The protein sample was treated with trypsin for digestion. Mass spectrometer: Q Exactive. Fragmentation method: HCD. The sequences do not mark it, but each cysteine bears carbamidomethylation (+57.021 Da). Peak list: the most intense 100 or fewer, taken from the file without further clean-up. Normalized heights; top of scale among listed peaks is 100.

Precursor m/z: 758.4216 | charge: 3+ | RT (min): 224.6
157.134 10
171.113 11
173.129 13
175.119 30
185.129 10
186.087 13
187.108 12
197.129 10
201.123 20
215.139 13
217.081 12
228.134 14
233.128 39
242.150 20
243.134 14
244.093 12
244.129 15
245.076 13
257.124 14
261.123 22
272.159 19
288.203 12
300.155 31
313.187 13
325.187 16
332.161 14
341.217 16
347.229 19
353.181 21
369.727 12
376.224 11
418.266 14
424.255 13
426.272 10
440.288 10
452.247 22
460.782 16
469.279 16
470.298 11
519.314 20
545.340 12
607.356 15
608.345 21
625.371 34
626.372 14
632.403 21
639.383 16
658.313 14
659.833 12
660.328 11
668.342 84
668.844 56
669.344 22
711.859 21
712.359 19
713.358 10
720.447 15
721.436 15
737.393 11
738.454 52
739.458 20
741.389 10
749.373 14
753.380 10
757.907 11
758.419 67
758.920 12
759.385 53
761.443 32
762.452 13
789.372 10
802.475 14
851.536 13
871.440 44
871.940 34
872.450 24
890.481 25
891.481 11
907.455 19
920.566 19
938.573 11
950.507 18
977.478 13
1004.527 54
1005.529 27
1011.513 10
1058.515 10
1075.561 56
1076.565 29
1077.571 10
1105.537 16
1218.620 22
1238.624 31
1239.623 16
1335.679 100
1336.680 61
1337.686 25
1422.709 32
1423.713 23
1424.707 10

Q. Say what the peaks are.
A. 347.229 [y3], 418.266 [y4], 519.314 [y5], 632.403 [y6], 761.443 [y7], 890.481 [y8], 1004.527 [y9], 1075.561 [y10], 1238.624 [y11], 1335.679 [y12], 668.342 [y12 2+], 1422.709 [y13], 711.859 [y13 2+], 186.087 [b2], 257.124 [b3], 469.279 [b5], 625.371 [b7], 738.454 [b8], 851.536 [b9], 938.573 [b10], 201.123 [y4-NH3 2+], 659.833 [y12-NH3 2+], 353.181 [b4-NH3], 452.247 [b5-NH3], 607.356 [b7-H2O], 608.345 [b7-NH3], 720.447 [b8-H2O], 721.436 [b8-NH3], 920.566 [b10-H2O], 758.419 [p 3+], 157.134 [int(AL-CO)], 171.113 [int(GL)], 185.129 [int(AL)], 197.129 [int(LT-H2O)], 215.139 [int(LT)], 233.128 [int(PY-CO)], 242.150 [int(GAL)], 243.134 [int(EL)], 244.093 [int(NE)], 261.123 [int(PY)], 272.159 [int(ASL)], 332.161 [int(PYA)], 341.217 [int(GALV)], 626.372 [b7 13C], 668.844 [y12 2+ 13C], 669.344 [y12 2+ 13C2], 712.359 [y13 2+ 13C], 739.458 [b8 13C], 762.452 [y7 13C], 891.481 [y8 13C], 1005.529 [y9 13C], 1076.565 [y10 13C], 1077.571 [y10 13C2], 1239.623 [y11 13C], 1336.680 [y12 13C], 1337.686 [y12 13C2], 1423.713 [y13 13C], 1424.707 [y13 13C2]

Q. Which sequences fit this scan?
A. {"QGALVVGLLSPYANEELTASLK": "90%"}

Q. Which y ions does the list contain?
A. y3, y4, y5, y6, y7, y8, y9, y10, y11, y12 and y13.

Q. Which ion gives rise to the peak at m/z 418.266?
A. m/z 418.266 is assigned as y4, that is, the last 4 residues (ASLK), charge 1+.